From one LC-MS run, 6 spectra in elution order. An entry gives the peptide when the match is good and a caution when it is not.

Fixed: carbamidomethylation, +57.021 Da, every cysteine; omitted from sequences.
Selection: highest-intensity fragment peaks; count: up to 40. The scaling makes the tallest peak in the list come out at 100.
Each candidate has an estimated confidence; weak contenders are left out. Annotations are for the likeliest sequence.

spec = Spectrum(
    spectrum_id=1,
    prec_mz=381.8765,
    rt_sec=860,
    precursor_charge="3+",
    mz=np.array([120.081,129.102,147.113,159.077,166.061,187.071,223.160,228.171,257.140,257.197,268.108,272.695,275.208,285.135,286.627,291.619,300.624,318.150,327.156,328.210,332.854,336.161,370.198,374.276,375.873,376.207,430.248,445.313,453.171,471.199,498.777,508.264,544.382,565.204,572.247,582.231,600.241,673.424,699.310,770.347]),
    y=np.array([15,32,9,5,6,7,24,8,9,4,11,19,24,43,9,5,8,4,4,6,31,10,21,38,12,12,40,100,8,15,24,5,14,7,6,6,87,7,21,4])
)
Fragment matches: 147.113 y(1) +K; 275.208 y(2) +K; 374.276 y(3) +V; 445.313 y(4) +A; 223.160 y(4)^2; 544.382 y(5) +V; 272.695 y(5)^2; 673.424 y(6) +E; 430.248 y(8)^2 +GE; 498.777 y(9)^2 +H; 332.854 y(9)^3; 285.135 b(2) +FH; 471.199 b(4) +GE; 600.241 b(5) +E; 300.624 b(5)^2; 699.310 b(6) +V; 770.347 b(7) +A; 129.102 y(1)-H2O; 257.197 y(2)-H2O; 328.210 y(6)-H2O^2; 582.231 b(5)-H2O; 291.619 b(5)-H2O^2; 257.140 a(2); 572.247 a(5); 375.873 parent-H2O^3; 159.077 int(GE-CO); 187.071 int(GE); 228.171 int(VK); 453.171 int(HGEE); 120.081 imm F; 376.207 parent-H2O^3 13C
Putative IDs:
1. FHGEEVAVKK | 99%
Formula: C52H82N14O15

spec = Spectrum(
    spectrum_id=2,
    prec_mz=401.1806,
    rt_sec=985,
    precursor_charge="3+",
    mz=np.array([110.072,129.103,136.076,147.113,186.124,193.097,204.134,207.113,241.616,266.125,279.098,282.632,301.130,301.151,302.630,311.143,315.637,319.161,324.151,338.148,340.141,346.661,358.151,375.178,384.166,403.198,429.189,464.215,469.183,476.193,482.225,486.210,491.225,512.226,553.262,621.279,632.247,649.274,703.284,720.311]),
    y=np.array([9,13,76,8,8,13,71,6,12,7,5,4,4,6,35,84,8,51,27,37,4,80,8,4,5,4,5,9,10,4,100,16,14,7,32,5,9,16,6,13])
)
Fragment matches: 147.113 y(1) +K; 204.134 y(2) +G; 319.161 y(3) +D; 482.225 y(4) +Y; 241.616 y(4)^2; 553.262 y(5) +A; 491.225 y(8)^2 +HQY; 358.151 b(3) +GYH; 486.210 b(4) +Q; 649.274 b(5) +Y; 720.311 b(6) +A; 129.103 y(1)-H2O; 186.124 y(2)-H2O; 301.151 y(3)-H2O; 464.215 y(4)-H2O; 340.141 b(3)-H2O; 469.183 b(4)-NH3; 632.247 b(5)-NH3; 703.284 b(6)-NH3; 193.097 a(2); 621.279 a(5); 266.125 int(HQ); 279.098 int(YD); 301.130 int(YH); 429.189 int(YHQ); 110.072 imm H; 136.076 imm Y
Putative IDs:
1. GYHQYAYDGK | 99%
Formula: C55H72N14O17

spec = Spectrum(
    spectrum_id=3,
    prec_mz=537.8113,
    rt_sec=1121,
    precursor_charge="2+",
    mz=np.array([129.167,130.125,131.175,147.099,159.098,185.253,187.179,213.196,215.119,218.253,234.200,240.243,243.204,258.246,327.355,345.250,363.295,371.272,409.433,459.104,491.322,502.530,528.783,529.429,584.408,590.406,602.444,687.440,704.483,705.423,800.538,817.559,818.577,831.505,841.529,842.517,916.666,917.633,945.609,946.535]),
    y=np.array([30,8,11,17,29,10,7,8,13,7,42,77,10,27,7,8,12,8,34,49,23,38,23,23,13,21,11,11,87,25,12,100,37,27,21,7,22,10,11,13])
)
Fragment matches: nothing assigned
Putative IDs:
1. ASVLNVKESK | 60%
2. something else | 40%

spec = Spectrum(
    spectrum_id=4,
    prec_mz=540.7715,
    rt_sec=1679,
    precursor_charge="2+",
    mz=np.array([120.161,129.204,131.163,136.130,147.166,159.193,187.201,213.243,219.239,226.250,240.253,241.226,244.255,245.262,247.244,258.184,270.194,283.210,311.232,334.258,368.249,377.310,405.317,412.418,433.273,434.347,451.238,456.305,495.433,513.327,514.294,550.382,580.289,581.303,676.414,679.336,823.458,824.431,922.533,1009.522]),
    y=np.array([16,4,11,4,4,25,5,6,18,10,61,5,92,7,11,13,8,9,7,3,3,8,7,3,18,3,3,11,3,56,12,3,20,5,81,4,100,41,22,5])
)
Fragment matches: nothing assigned
Putative IDs:
1. ASVFYGPDPK | 60%
2. something else | 40%

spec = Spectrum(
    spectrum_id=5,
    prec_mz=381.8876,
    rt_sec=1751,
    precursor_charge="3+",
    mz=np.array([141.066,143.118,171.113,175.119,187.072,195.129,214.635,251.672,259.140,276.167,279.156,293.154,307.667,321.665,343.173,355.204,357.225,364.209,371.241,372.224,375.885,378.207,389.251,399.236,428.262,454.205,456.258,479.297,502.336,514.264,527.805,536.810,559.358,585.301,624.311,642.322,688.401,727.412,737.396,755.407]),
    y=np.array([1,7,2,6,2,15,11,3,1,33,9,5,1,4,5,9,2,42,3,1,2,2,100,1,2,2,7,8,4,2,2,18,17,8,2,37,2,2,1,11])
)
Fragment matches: 175.119 y(1) +R; 276.167 y(2) +T; 389.251 y(3) +L; 195.129 y(3)^2; 502.336 y(4) +I; 251.672 y(4)^2; 559.358 y(5) +G; 688.401 y(6) +E; 479.297 y(8)^2 +RI; 536.810 y(9)^2 +D; 187.072 b(2) +AD; 343.173 b(3) +R; 456.258 b(4) +I; 585.301 b(5) +E; 293.154 b(5)^2; 642.322 b(6) +G; 321.665 b(6)^2; 755.407 b(7) +I; 378.207 b(7)^2; 259.140 y(2)-NH3; 371.241 y(3)-H2O; 372.224 y(3)-NH3; 527.805 y(9)-H2O^2; 624.311 b(6)-H2O; 737.396 b(7)-H2O; 428.262 a(4); 727.412 a(7); 375.885 parent-H2O^3; 143.118 int(GI-CO); 171.113 int(GI); 399.236 int(RIE); 514.264 int(DRIE)
Putative IDs:
1. ADRIEGILTR | 99%
Formula: C48H86N16O16

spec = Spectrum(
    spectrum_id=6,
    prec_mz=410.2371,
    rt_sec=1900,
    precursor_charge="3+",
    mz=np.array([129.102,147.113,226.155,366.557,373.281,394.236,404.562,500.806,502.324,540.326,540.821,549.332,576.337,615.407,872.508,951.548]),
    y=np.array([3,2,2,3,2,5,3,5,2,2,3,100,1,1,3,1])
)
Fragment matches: 147.113 y(1) +K; 373.281 y(3) +LL; 502.324 y(4) +E; 615.407 y(5) +L; 872.508 y(7) +EQ; 500.806 y(8)^2 +K; 549.332 y(9)^2 +P; 366.557 y(9)^3; 129.102 y(1)-H2O; 540.326 y(9)-H2O^2; 540.821 y(9)-NH3^2; 404.562 parent-NH3^3; 226.155 int(PK)
Putative IDs:
1. MPKEQLELLK | 99%
Formula: C55H97N13O16S

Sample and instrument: The sample: run type: standard. Spectra were acquired by HCD fragmentation. Material: synthetic peptides.